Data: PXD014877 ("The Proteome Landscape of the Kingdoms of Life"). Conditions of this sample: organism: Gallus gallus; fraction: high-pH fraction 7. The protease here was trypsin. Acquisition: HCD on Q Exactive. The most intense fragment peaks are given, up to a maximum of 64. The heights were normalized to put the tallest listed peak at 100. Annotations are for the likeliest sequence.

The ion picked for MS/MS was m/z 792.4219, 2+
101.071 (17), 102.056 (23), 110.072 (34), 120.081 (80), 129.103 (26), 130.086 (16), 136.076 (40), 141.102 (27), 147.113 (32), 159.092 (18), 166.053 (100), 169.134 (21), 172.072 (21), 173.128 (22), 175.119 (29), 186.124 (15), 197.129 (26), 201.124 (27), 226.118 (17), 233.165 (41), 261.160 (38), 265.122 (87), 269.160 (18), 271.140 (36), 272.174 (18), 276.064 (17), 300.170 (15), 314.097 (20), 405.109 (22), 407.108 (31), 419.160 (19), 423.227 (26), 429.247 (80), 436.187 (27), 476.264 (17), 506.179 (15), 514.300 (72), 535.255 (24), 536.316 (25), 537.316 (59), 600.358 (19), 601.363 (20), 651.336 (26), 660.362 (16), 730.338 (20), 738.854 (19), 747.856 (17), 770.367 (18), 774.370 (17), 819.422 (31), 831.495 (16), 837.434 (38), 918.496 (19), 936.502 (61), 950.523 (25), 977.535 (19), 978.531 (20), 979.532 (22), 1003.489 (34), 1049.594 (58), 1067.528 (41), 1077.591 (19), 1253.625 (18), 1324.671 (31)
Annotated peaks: 166.053: y1+ | 265.122: y2+ | 436.187: y4+ | 535.255: y5+ | 197.129: b2+ | 423.227: b4+ | 837.434: b8+ | 936.502: b9+ | 1049.594: b10+ | 201.124: y2-CH4SO+ | 419.160: y4-NH3+ | 819.422: b8-H2O+ | 918.496: b9-H2O+ | 169.134: a2+ | 271.140: internal VGN | 651.336: internal PPEVID | 102.056: immonium E
Leading candidate: VPPEVIDSVIVGNVM[Oxidation]
Posterior probability: 0.99
Alternative assignments: none close
PTMs: oxidation on M15 | Calculated mass: 1582.8276 Da | Error: +1.0 ppm | Share of listed intensity explained: 34% | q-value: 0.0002 | Source protein: Acetyl-CoA acyltransferase 2 (ACAA2, A0A8V0Y9E4) | Location: 72-86 | Measured neutral mass: 1582.829 Da | Order taken from the database: V1-P2, P3-E4, V5-S8, G12-N13